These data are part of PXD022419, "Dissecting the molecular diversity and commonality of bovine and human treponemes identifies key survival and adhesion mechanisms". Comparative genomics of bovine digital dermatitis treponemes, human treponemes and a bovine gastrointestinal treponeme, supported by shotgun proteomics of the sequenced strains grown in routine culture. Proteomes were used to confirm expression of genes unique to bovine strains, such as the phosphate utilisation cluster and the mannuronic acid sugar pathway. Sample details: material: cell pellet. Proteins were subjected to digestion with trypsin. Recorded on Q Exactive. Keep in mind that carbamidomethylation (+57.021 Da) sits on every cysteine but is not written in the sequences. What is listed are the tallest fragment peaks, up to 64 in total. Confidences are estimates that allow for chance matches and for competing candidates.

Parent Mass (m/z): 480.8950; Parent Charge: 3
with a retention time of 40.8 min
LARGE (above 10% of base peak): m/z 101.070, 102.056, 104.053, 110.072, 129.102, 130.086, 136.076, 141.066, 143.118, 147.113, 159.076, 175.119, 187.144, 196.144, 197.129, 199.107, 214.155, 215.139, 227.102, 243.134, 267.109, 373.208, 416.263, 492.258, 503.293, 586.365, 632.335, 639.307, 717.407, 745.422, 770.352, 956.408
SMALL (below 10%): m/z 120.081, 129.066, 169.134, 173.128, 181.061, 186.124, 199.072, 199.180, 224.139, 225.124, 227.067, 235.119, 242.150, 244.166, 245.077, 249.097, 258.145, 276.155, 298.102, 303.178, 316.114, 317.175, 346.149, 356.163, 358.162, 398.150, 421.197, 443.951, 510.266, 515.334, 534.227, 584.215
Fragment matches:
m/z 147.11: y1 +K
m/z 276.16: y2 +E
m/z 373.21: y3 +P
m/z 510.27: y4 +H
m/z 639.31: y5 +E
m/z 770.35: y6 +M
m/z 421.20: y7²⁺ +A
m/z 956.41: y8 +D
m/z 243.13: b2 +EL
m/z 129.10: y1-H2O
m/z 130.09: y1-NH3
m/z 258.15: y2-H2O
m/z 492.26: y4-H2O
m/z 534.23: y9-H2O²⁺
m/z 225.12: b2-H2O
m/z 102.06: a1
m/z 215.14: a2
m/z 199.11: int(PE-CO)
m/z 227.07: int(ED-H2O)
m/z 227.10: int(PE)
m/z 235.12: int(HP)
m/z 245.08: int(ED)
m/z 249.10: int(EH-H2O)
m/z 267.11: int(EH)
m/z 298.10: int(EDA-H2O)
m/z 316.11: int(EDA)
m/z 358.16: int(LED)
m/z 398.15: int(MEH)
m/z 104.05: imm M
m/z 110.07: imm H
Best match: ELLEDAMEHPEK [0.99]
Calculated monoisotopic mass: 1439.6602 Da; Explained intensity: 55%; Cleavages seen: 9 of 11; Precursor neutral mass: 1439.663 Da